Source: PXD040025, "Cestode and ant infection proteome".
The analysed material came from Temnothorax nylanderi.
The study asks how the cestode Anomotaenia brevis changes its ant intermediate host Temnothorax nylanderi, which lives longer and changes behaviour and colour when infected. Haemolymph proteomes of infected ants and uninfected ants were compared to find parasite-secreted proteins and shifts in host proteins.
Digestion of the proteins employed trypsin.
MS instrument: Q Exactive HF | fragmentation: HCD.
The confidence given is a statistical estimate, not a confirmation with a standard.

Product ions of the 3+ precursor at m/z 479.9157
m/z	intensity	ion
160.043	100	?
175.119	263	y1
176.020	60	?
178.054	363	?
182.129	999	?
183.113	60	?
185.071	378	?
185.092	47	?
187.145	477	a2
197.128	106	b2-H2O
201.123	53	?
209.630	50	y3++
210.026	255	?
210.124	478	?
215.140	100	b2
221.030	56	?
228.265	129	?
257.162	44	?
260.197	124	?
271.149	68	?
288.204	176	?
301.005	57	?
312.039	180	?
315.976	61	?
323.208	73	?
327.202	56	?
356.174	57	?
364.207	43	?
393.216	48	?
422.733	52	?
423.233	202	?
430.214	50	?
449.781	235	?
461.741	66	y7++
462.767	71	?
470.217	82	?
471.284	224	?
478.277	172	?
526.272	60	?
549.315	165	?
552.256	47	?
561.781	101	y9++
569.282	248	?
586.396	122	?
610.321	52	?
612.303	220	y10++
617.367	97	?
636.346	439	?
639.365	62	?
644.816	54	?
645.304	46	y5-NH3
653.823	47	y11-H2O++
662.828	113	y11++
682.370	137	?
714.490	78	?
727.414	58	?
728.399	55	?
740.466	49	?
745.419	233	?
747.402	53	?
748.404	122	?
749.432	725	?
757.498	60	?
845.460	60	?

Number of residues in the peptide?
12 residues in total.

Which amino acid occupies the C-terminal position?
Arginine [R].

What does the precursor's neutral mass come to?
1436.725 Da, where the mass equals 3 times (m/z − 1.00728).

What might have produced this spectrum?
LTTAEFLEDSRR
Estimated confidence: 99%

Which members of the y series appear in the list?
y1, y3, y7, y9, y10 and y11.

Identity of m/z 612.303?
Peak at m/z 612.303, assigned y10++: the last 10 residues (TAEFLEDSRR), charge 2+.

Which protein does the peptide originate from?
Uncharacterized protein LOC112454584 isoform X1 (LOC112454584, A0A6J1PS65, Temnothorax curvispinosus), residues 2057 to 2068.